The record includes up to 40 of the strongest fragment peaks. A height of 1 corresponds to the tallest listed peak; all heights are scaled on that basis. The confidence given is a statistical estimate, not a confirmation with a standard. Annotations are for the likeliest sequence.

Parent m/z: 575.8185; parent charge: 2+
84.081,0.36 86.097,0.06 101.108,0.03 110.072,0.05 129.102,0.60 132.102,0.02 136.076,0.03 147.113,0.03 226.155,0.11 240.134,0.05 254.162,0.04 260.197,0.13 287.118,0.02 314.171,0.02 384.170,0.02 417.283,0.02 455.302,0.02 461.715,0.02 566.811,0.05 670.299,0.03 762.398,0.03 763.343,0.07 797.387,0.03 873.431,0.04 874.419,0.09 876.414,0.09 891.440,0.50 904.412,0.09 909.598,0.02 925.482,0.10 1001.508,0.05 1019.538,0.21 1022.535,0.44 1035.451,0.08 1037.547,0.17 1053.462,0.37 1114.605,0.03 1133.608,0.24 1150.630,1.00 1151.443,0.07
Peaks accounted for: 132.10 y1+ +L; 260.20 y2+ +K; 797.39 y6+; 925.48 y7+ +K; 1022.54 y8+ +P; 226.16 b2+ +KP; 762.40 b6+; 891.44 b7+ +E; 1019.54 b8+ +K; 873.43 b7-H2O+; 874.42 b7-NH3+; 101.11 a1+; 566.81 precursor-H2O++; 1150.63 precursor+; 763.34 int. PKMNYE; 84.08 K-NH3 immonium; 86.10 L/I immonium; 136.08 Y immonium
Candidate: KPKMNYEKL
ID confidence: almost certain
Formula: C52H87N13O14S
Mass error: +0.7 ppm
Share of listed intensity explained: 61%
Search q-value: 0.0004
Order not fixed by the main ion series: M4-Y6

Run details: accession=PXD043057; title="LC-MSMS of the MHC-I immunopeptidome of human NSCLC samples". The sample was taken from Homo sapiens. Sample details: material: lung tumor tissue; clinical group: non-small cell lung carcinoma; extract: MHC class I immunoprecipitation (W6/32), eluted peptides. The experiment did not involve protease digestion of the sample. Analysis was carried out on orbitrap.